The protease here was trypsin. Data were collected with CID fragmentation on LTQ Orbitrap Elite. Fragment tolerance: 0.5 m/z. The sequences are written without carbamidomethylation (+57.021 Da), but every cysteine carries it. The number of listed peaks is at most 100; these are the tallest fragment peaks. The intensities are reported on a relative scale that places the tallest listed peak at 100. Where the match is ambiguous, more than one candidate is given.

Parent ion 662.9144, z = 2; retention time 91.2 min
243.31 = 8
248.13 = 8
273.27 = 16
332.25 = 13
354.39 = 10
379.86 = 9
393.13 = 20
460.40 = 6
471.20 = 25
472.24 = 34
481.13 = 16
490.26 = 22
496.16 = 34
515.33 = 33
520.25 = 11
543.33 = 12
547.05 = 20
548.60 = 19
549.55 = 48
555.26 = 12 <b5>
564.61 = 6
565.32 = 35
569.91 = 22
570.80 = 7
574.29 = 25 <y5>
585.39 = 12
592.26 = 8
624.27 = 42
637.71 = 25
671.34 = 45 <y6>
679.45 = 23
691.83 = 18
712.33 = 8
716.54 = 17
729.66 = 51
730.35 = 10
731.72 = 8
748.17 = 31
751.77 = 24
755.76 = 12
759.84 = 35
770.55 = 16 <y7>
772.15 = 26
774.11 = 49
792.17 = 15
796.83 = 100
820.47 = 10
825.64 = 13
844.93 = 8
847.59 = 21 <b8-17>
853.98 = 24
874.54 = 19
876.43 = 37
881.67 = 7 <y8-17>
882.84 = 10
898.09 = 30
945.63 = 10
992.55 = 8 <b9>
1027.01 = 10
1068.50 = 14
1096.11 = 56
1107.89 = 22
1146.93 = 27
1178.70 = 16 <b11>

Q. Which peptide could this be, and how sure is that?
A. LLSLQVPLKDAK [99%]

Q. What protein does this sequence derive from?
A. Complement C4-A (C4A, P0C0L4), residues 84 to 95; it is shared, with other genes numbering 1.

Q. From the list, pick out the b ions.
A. b5, b9 and b11.